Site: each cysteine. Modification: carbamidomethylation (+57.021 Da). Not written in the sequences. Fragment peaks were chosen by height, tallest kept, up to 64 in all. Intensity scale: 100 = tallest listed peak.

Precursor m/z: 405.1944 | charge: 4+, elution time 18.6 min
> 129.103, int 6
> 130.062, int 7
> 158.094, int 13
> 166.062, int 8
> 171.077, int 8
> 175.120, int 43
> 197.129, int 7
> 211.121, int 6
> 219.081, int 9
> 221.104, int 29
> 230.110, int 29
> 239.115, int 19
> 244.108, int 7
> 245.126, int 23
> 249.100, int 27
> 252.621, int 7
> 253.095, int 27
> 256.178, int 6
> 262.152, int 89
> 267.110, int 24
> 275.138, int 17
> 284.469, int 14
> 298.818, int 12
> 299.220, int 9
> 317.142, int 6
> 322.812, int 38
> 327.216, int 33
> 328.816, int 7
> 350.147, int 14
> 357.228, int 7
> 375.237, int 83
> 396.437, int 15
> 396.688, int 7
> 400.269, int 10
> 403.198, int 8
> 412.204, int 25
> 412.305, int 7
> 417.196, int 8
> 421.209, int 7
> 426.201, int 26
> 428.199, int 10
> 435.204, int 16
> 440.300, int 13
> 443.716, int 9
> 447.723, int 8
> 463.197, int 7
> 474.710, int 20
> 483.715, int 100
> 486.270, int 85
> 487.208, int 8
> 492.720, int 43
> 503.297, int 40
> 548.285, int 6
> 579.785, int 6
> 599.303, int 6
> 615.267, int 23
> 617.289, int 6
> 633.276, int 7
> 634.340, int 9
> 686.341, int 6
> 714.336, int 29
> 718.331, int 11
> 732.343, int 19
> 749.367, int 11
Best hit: EHTHQVHDMQLSR - 99%
Mods: none; Molecular formula: C66H104N24O22S; Calculated mass: 1616.7478 Da; Mass error: +0.4 ppm; Explained intensity: 65%; Organism: Trichoplusia ni; Residues whose order the peaks leave open: E1-H2, T3-Q5
Fragment ions:
y1-NH3	158.094
y1	175.120
a2	239.115
b4-H2O^2+	244.108
y2-NH3	245.126
b2-H2O	249.100
internal-HD	253.095
y2	262.152
b2	267.110
b5^2+	317.142
b8^3+	328.816
b3-H2O	350.147
y3-H2O	357.228
y3	375.237
b7-H2O^2+	426.201
b7^2+	435.204
y7^2+	443.716
b8-H2O^2+	483.715
y4-NH3	486.270
b4-H2O	487.208
b8^2+	492.720
y4	503.297
b5-H2O	615.267
b5	633.276
y5	634.340
b6-H2O	714.336
b6	732.343
y6	749.367

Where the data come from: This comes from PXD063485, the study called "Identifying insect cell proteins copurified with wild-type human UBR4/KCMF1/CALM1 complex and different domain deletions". The sample was taken from Trichoplusia ni. The sample: strain: High Five cells; material: purified recombinant human UBR4/KCMF1/CALM1 complex with copurified insect proteins; extract: HisTrap affinity and size-exclusion purification. The peptides come from proteins digested with trypsin. The instrument in this experiment was Orbitrap Exploris 480; ions were fragmented by HCD.